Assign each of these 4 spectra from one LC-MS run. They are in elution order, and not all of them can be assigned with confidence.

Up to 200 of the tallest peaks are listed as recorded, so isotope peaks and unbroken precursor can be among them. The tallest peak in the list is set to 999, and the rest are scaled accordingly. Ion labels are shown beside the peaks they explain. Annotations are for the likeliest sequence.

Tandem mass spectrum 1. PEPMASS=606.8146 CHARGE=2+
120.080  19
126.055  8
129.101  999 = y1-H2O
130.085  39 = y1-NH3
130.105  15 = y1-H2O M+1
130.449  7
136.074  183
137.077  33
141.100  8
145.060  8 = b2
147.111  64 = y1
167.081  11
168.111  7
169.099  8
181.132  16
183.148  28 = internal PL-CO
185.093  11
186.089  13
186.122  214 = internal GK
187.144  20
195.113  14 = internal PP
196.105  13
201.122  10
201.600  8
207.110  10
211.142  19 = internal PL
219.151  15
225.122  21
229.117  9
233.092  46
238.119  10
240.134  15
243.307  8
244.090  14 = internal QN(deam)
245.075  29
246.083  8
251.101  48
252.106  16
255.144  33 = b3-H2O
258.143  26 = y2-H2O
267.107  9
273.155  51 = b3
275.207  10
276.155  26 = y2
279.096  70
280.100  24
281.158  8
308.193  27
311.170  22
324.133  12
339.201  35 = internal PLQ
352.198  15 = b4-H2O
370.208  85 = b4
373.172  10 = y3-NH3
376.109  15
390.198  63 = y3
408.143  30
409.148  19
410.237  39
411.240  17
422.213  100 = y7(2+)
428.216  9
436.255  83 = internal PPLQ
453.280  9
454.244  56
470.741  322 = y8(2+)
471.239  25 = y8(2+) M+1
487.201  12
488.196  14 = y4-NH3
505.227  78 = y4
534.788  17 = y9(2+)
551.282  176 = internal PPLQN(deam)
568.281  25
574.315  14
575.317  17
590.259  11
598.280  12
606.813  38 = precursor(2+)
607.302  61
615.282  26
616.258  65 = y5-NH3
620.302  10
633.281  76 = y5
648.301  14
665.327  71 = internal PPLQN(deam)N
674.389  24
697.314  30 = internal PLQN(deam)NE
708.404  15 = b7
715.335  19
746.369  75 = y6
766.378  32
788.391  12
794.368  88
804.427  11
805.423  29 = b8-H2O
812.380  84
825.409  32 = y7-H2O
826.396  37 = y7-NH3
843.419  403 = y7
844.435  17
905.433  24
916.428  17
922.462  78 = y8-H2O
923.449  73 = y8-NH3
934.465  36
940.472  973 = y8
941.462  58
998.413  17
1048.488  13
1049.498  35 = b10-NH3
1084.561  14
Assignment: SGKPPLQN(deam)NEK 98%
Modified residues: deamidation on N8; Formula: C51H85N15O19; Monoisotopic mass: 1211.6146 Da; Bond coverage: 9 of 10; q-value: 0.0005

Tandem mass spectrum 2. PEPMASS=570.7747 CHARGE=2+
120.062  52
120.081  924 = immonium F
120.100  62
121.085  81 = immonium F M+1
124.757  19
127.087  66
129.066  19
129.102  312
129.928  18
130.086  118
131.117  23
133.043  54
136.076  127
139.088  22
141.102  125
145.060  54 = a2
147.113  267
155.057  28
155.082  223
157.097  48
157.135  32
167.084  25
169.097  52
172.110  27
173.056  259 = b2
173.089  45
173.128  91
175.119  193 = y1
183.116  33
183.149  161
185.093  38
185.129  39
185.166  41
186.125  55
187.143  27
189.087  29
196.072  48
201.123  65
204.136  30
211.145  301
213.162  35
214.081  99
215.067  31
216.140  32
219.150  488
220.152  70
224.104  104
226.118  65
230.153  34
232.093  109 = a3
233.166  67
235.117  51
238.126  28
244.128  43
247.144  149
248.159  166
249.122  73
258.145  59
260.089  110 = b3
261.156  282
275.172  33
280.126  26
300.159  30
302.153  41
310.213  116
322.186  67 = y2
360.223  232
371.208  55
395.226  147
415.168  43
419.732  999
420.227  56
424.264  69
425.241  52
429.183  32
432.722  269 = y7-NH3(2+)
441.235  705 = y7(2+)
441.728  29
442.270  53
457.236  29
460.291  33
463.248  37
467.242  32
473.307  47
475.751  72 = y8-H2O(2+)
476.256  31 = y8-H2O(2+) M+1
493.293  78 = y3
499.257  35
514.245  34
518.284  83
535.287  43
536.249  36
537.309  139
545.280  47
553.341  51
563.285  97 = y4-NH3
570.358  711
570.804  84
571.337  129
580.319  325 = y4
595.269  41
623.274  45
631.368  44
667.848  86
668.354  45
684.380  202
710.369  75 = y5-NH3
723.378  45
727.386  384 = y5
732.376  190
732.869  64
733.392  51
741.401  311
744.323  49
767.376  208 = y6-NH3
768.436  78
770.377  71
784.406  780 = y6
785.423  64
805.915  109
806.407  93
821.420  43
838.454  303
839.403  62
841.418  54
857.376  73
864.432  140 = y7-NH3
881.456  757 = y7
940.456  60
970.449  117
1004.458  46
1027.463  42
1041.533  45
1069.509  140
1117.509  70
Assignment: DGSPGFSK(carb)FR 90%
Modified residues: carbamylation on K8; Formula: C50H73N15O16; Monoisotopic mass: 1139.5360 Da; Bond coverage: 8 of 9; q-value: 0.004

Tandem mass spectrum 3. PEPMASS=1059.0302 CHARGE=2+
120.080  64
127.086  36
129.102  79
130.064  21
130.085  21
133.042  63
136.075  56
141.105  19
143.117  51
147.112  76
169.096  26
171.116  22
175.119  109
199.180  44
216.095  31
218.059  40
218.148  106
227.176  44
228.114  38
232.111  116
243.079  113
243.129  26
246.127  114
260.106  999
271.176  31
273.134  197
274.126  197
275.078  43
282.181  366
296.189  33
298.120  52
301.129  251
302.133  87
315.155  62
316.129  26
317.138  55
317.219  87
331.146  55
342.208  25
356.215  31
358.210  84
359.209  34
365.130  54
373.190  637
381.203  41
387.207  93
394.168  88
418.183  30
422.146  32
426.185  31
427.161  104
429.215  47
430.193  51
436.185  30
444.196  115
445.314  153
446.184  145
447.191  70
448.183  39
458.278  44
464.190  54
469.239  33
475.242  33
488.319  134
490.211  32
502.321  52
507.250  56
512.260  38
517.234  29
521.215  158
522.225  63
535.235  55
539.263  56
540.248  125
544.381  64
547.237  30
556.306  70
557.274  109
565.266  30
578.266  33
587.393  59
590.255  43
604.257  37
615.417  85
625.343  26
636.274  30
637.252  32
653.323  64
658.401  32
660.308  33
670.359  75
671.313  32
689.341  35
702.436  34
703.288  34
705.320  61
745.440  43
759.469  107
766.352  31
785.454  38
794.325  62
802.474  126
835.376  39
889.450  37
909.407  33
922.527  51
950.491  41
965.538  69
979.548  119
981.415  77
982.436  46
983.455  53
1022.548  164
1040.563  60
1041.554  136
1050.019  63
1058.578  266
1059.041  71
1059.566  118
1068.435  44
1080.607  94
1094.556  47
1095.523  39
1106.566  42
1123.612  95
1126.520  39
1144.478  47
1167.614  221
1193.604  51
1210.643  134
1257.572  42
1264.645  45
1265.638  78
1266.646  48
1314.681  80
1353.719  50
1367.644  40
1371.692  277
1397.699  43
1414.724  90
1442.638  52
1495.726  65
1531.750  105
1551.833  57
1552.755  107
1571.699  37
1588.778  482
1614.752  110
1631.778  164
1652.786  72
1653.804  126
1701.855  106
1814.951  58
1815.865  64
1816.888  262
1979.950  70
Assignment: not identified

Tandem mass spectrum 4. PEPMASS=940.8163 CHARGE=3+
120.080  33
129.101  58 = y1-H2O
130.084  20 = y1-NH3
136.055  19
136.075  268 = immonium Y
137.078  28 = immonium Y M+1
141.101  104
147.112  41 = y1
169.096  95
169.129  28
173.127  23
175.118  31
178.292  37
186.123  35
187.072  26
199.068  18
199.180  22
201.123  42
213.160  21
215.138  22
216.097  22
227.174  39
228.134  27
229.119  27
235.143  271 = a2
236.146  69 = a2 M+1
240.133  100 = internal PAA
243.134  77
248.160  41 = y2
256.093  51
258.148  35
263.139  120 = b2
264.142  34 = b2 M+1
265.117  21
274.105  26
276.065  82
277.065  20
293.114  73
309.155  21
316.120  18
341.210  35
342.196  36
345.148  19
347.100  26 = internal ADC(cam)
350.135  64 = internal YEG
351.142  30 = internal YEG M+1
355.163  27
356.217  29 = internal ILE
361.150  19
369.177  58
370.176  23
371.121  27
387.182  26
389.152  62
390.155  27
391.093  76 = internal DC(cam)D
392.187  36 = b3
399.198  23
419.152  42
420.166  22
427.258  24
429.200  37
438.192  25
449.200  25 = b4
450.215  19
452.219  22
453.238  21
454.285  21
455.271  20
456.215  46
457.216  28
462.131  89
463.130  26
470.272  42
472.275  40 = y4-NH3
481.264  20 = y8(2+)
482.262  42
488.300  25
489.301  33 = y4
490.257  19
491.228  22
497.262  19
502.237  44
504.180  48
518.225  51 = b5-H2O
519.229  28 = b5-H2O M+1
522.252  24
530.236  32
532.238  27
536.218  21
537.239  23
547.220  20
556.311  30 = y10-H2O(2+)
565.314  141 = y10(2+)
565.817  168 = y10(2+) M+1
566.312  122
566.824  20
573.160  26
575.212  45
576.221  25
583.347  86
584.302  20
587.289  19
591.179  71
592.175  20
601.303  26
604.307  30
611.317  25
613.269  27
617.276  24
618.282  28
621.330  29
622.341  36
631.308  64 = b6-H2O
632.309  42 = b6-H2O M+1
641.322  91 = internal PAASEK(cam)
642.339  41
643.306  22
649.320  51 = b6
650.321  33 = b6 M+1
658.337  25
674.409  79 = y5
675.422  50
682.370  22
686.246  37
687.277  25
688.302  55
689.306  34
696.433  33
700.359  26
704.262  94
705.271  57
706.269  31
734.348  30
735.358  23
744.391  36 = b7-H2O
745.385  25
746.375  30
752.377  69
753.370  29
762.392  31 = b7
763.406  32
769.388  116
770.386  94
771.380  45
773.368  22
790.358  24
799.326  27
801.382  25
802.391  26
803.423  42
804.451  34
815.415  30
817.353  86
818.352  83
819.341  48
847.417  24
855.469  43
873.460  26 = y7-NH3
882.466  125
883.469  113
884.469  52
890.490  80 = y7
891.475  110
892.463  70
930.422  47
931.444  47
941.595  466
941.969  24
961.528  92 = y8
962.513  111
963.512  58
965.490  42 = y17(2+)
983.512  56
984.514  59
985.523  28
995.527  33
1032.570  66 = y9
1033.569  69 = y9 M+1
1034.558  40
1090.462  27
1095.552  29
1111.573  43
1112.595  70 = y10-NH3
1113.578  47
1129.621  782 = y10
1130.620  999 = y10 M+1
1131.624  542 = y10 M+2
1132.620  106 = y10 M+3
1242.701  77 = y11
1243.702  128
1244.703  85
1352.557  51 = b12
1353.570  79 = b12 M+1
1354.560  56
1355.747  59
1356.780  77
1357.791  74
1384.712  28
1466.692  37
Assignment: VYEGSILEADC(cam)DILIPAASEK(cam)QLTK 75%

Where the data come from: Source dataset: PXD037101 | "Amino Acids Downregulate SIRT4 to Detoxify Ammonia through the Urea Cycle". Sample source (organism): Mus musculus. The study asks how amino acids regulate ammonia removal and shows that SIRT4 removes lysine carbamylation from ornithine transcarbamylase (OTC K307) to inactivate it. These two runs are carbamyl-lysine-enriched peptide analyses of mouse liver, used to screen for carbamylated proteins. Protease for the digest: trypsin. Note that the data were acquired on Orbitrap Fusion Lumos with HCD fragmentation.